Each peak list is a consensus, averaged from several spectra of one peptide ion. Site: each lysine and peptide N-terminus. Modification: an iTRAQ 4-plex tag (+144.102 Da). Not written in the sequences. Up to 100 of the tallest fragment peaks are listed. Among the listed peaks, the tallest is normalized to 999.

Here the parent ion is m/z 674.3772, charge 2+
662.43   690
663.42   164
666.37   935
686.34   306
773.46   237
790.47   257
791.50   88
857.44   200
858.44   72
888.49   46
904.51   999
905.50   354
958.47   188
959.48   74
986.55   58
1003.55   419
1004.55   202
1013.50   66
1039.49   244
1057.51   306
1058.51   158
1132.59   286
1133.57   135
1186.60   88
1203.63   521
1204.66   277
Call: AEVNQGNTVK
Estimated confidence: 0.99
Calculated mass: 1346.7398 Da | Intensity explained: 74% | From protein: Large ribosomal subunit protein uL22c (rpl22, P56795) | Residues: 84-93 | Taxon: Arabidopsis thaliana | Stretches of unproven order: G6-N7
Annotated peaks: 662.43 y5+; 663.42 y5+ isotope; 686.34 b5+; 773.46 y6-NH3+; 790.47 y6+; 791.50 y6+ isotope; 857.44 b7+; 858.44 b7+ isotope; 904.51 y7+; 905.50 y7+ isotope; 958.47 b8+; 959.48 b8+ isotope; 986.55 y8-NH3+; 1003.55 y8+; 1004.55 y8+ isotope; 1039.49 b9-H2O+; 1057.51 b9+; 1058.51 b9+ isotope; 1132.59 y9+; 1133.57 y9+ isotope

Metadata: The sample was prepared from Arabidopsis thaliana. Fragment ions were generated by CID. Fragment m/z values are accurate only to about 0.5.